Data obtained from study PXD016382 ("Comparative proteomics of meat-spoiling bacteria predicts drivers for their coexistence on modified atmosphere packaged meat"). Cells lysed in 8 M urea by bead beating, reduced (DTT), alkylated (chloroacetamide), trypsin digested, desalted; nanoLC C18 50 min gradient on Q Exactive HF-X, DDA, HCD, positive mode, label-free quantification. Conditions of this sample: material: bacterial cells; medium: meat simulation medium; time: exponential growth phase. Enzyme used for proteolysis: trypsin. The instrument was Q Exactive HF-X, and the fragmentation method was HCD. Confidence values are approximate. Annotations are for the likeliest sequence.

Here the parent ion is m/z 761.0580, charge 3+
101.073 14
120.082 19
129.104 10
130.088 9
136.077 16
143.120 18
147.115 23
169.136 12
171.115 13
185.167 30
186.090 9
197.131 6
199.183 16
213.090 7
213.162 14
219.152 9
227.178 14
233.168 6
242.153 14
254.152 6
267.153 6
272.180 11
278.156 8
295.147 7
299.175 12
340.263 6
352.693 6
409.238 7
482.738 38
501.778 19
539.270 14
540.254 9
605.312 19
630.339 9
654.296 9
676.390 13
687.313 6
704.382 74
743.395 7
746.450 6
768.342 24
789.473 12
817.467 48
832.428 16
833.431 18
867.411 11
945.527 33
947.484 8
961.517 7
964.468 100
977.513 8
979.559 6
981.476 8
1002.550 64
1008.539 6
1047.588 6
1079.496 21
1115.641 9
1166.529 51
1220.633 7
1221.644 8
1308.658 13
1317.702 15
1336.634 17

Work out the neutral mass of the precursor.
Evaluating 3 × (m/z − 1.00728) gives 2280.152 Da.

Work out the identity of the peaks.
147.115 -> y1 | 278.156 -> y2 | 539.270 -> y4 | 654.296 -> y5 | 768.342 -> y6 | 867.411 -> y7 | 964.468 -> y8 | 482.738 -> y8^2+ | 1079.496 -> y9 | 540.254 -> y9^2+ | 1166.529 -> y10 | 1336.634 -> y12 | 605.312 -> b5 | 704.382 -> b6 | 352.693 -> b6^2+ | 817.467 -> b7 | 409.238 -> b7^2+ | 945.527 -> b8 | 1002.550 -> b9 | 501.778 -> b9^2+ | 1115.641 -> b10 | 1317.702 -> b12 | 129.104 -> y1-H2O | 130.088 -> y1-NH3 | 676.390 -> a6 | 789.473 -> a7 | 143.120 -> internal GI-CO | 169.136 -> internal PV-CO | 171.115 -> internal GI | 185.167 -> internal VI-CO | 186.090 -> internal QG | 197.131 -> internal PV | 213.090 -> internal DP | 213.162 -> internal VI | 242.153 -> internal IQ | 299.175 -> internal IQG | 687.313 -> internal PVNDNF | 101.073 -> imm(Q) | 120.082 -> imm(F) | 136.077 -> imm(Y)

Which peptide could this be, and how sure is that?
GRDLYVIQGISDPVNDNFMK 0.99

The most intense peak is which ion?
The ion y8 accounts for m/z 964.468: the last 8 residues (PVNDNFMK), charge 1+.

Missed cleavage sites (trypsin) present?
1, located after R2.

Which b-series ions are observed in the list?
b5, b6, b7, b8, b9, b10 and b12.